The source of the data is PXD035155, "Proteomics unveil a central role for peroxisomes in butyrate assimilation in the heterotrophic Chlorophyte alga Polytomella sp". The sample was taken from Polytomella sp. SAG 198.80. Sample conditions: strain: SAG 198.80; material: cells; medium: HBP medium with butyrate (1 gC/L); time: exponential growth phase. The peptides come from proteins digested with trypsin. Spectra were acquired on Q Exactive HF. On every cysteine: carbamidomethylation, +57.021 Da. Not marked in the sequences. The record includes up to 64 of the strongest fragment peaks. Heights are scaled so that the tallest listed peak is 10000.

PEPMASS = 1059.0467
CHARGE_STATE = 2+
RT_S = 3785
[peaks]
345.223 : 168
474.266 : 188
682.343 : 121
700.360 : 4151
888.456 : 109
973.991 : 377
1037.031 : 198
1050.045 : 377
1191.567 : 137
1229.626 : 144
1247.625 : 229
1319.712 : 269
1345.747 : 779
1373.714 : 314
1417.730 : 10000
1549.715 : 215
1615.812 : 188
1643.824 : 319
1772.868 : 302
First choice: GIPGLLWETSLLDPEEGIR, carrying a sodium ion in place of a proton (+21.982 Da) at an undetermined site (tentative, 40%)
Neutral mass: 2116.079 Da
Fragment annotation: 345.223 y3, 474.266 y4, 682.343 y6-H2O, 700.360 y6, 888.456 b8, 973.991 y17++, 1050.045 parent-H2O++, 1229.626 y11, 1417.730 b13, 1549.715 y13-NH3, 1643.824 b15, 1772.868 b16